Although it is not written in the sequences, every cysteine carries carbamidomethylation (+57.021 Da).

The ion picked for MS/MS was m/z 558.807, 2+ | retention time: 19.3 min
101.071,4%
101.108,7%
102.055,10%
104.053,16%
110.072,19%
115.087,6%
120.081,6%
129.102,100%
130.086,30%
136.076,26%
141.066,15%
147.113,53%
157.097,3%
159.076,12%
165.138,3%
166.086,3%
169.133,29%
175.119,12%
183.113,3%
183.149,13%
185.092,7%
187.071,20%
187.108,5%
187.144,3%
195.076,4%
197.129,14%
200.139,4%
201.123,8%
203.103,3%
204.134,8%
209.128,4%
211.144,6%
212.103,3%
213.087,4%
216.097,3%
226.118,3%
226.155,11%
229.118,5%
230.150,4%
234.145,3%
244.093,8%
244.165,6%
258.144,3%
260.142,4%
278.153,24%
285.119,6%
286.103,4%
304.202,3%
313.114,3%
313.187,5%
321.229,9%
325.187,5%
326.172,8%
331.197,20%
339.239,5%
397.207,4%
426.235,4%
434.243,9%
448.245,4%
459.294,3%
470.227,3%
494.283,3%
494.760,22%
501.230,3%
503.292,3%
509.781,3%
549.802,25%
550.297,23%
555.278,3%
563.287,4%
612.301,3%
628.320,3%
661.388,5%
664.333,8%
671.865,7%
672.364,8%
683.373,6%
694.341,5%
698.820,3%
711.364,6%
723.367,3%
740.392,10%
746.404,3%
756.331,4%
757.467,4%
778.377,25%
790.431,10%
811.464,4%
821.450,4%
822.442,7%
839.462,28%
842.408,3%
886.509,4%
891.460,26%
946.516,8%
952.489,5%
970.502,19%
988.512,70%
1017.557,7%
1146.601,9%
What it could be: {"KPLNTEGVMK": "99%"}
Modified residues: none
Calculated mass: 1115.6009 Da
Matched intensity: 63%
Cleavages seen: 9 of 9
From protein: Coagulation factor XIII A chain (F13A1, P00488)
Residues: 505-514
Organism: Homo sapiens
Measured neutral mass: 1115.599 Da
Interpreted peaks:
  101.108 a(1)
  102.055 Imm-E
  104.053 Imm-M
  129.102 y(1)-18
  130.086 y(1)-17
  147.113 y(1)
  157.097 internal GV
  159.076 internal EG-28
  183.149 internal PL-28
  187.071 internal EG
  209.128 b(2)-17
  211.144 internal PL
  216.097 internal NT
  226.155 b(2)
  260.142 y(2)-18
  278.153 y(2)
  321.229 b(3)-18
  325.187 internal PLN
  339.239 b(3)
  426.235 internal PLNT
  434.243 y(4)
  494.760 y(9)^2
  549.802 prec-18^2
  550.297 prec-17^2
  555.278 internal PLNTE
  563.287 y(5)
  612.301 internal PLNTEG
  664.333 y(6)
  683.373 b(6)
  723.367 b(7)-17
  740.392 b(7)
  778.377 y(7)
  811.464 a(8)
  821.450 b(8)-18
  822.442 b(8)-17
  839.462 b(8)
  891.460 y(8)
  952.489 b(9)-18
  970.502 b(9)
  988.512 y(9)

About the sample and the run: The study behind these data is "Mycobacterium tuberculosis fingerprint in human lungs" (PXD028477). The study's record names Homo sapiens and Mycobacterium tuberculosis H37Rv. Proof-of-concept study testing whether pulmonary tuberculosis can be diagnosed from exhaled breath condensate (EBC) by detecting Mycobacterium tuberculosis lipids, lipoarabinomannan and proteins. Label-free proteomics compared individual EBCs from smear-positive adult TB patients and culture- or smear-positive children with healthy adults, healthy children and adults with bacterial pneumonia, and followed some children during anti-TB treatment. The sample: material: exhaled breath condensate; extract: total protein, trypsin digest. Proteolysis was carried out with trypsin. MS/MS acquired on Q Exactive HF-X.